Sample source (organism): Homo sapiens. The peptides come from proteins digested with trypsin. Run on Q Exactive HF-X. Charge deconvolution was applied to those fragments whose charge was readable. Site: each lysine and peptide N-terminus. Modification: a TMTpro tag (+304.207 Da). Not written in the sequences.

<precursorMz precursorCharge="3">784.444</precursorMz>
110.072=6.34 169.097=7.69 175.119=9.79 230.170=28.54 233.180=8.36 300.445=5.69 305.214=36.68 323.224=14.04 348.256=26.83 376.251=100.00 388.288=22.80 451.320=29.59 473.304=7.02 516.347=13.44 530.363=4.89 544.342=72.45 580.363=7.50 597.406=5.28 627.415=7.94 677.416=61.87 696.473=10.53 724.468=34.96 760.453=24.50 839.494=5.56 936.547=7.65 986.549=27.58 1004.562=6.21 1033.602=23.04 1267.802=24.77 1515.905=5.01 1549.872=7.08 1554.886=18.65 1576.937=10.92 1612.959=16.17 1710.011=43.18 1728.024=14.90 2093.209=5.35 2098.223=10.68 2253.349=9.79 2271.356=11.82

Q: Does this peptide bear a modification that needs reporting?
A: Yes. Modification list: phosphorylation on T10.

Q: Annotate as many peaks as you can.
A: 451.320 is y1+ | 580.363 is y2+ | 677.416 is y3+ | 376.251 is b1+ | 473.304 is b2+ | 544.342 is b3+ | 1267.802 is b7+ | 760.453 is y4-H3PO4+ | 986.549 is y6-H3PO4+ | 1515.905 is y8-H3PO4+ | 1612.959 is y9-H3PO4+ | 1710.011 is y10-H3PO4+ | 1576.937 is b10-H3PO4+ | 348.256 is a1+ | 516.347 is a3+ | 169.097 is internal PA | 530.363 is internal PK | 627.415 is internal PPK | 724.468 is internal PPPK | 305.214 is cleaved tag

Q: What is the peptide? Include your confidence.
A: APAPPPKPET[Phospho]PEK
Certainty: 99%

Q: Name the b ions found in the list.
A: b1, b2, b3 and b7.

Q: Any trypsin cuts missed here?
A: Zero missed sites.